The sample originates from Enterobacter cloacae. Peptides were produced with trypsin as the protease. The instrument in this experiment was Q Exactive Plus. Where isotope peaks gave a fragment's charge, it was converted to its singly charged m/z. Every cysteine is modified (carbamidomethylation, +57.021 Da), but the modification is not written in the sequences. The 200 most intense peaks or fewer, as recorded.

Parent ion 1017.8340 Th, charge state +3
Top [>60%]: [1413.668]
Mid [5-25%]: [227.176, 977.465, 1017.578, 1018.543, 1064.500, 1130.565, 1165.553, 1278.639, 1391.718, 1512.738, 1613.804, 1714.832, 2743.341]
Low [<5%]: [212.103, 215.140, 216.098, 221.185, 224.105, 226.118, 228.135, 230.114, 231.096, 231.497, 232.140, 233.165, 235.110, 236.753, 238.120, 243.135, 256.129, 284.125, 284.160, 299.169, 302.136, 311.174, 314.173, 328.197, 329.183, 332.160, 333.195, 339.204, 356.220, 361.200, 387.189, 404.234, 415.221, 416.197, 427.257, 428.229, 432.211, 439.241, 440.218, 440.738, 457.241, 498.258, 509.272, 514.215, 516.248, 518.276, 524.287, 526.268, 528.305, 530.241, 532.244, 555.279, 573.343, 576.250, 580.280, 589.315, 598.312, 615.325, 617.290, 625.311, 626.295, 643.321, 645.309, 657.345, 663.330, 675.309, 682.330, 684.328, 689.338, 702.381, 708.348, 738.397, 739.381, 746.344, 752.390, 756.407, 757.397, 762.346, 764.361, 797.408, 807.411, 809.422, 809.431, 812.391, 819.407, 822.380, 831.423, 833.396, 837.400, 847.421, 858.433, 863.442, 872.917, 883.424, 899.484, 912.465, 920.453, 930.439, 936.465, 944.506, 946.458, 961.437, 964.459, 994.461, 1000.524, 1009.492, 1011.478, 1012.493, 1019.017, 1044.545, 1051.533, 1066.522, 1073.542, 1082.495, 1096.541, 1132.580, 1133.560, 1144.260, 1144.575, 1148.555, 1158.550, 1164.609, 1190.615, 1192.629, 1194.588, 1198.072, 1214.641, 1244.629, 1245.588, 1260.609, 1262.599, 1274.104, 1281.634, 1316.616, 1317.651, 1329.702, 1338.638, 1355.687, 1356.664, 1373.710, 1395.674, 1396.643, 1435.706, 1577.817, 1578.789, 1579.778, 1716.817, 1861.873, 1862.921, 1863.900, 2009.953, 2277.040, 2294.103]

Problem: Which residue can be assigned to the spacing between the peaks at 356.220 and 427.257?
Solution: Spacing 71.037 -> alanine (A), residue mass 71.037.

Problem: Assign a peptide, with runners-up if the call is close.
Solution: LIEATETGLDFFTTVPASFQAQEGHWR
How sure: 0.99

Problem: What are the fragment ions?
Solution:
m/z 215.14: IE-CO internal
m/z 227.18: b2
m/z 231.10: TE internal
m/z 235.11: SF internal
m/z 238.12: PAS-H2O internal
m/z 243.14: IE internal
m/z 256.13: PAS internal
m/z 284.13: EAT-H2O internal
m/z 302.14: EAT internal
m/z 314.17: IEA internal
m/z 356.22: b3
m/z 361.20: y2
m/z 387.19: TGLD internal
m/z 415.22: IEAT internal
m/z 427.26: b4
m/z 498.26: y3
m/z 528.31: b5
m/z 555.28: y4
m/z 657.35: b6
m/z 684.33: y5
m/z 797.41: b8-H2O
m/z 812.39: y6
m/z 883.42: y7
m/z 994.46: y8-NH3
m/z 1011.48: y8
m/z 1158.55: y9
m/z 1190.62: b11
m/z 1198.07: y21^2+
m/z 1245.59: y10
m/z 1262.60: y22^2+
m/z 1316.62: y11
m/z 1395.67: y12-H2O
m/z 1396.64: y12-NH3
m/z 1413.67: y12
m/z 1512.74: y13
m/z 1613.80: y14
m/z 1714.83: y15
m/z 2294.10: y20